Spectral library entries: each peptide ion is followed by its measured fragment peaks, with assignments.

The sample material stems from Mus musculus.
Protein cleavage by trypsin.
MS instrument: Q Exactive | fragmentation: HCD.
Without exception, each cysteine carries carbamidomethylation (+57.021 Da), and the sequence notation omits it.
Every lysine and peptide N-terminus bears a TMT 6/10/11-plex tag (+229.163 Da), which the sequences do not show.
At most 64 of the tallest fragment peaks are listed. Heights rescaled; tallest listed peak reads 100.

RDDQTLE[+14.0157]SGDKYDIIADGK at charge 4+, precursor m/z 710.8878
110.07 6
116.07 7
136.08 5 imm Y
157.13 3
175.12 6
176.16 4
186.15 4
188.16 5
193.64 4 b1²⁺
215.16 15
230.17 61 intact tag
251.15 16 b2²⁺
260.16 3
272.67 24
308.67 100 b3²⁺
344.25 5
359.21 5
372.70 9 b4²⁺
376.28 17 y1
386.27 4 b1
387.26 4
401.21 7 internal LE[+14.0157]SG
409.22 12
414.21 8 b5-H2O²⁺
417.22 10
423.22 9 b5²⁺
433.30 95 y2
443.75 5
457.75 5
465.76 14
470.76 4 b6-H2O²⁺
479.76 12 b6²⁺
501.29 3 b2
530.32 3 y3-H2O
537.30 5
548.32 24 y3
551.29 10 b7²⁺
599.30 7 b3-NH3
616.32 16 b3
619.36 44 y4
636.36 14 internal DKY
660.00 4
666.01 43 b13³⁺
680.83 11 b10²⁺
703.70 6 b14³⁺
732.45 15 y5
740.94 7 y9²⁺
777.43 4
808.40 7
828.41 5 b5-NH3
845.53 13 y6
870.49 6 y12²⁺
895.43 10
919.94 4
930.53 4 a6
941.49 4 b6-NH3
958.52 4 b6
987.52 4
989.99 4 b13-NH3²⁺
998.50 15 b13²⁺
1005.55 5
1038.49 4
1266.64 4
1360.66 4 b10
ID confidence: 90%

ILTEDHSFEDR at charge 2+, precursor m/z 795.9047
110.07 24 imm H
112.09 4 imm R-NH3
113.07 2
115.09 2
116.07 6
120.08 2 imm F
157.11 1 y1-H2O
158.09 6 y1-NH3
173.15 2
175.12 51 y1
176.16 5
179.09 1
183.15 4
186.15 7
188.16 9
211.14 2
225.10 5 internal HS
230.17 100 intact tag
253.09 2 internal DH
269.09 1
290.15 15 y2
312.09 2
315.26 25 a1
323.10 4
324.15 2
331.22 2
340.19 4
342.27 2
343.25 42 b1
376.28 9
380.12 2
416.23 1
417.22 2
423.12 2
428.34 2 a2
455.76 2
456.26 3
456.34 12 b2
469.76 4 b6²⁺
470.26 4 b6²⁺ 13C
477.32 12
504.27 6 b7-H2O²⁺
504.77 7 b7-H2O²⁺ 13C
513.28 6 b7²⁺
557.39 7 b3
596.37 2
614.38 7
616.23 2
653.29 4 y5
658.43 2
686.43 6 b4
772.34 4 y6-H2O
773.33 4
790.35 31 y6
801.46 24 b5
905.37 2 y7
938.52 2 b6
939.52 2
1075.44 2
1249.55 4
1433.67 2
1434.67 8
1436.67 5
1466.91 1
ID confidence: 99%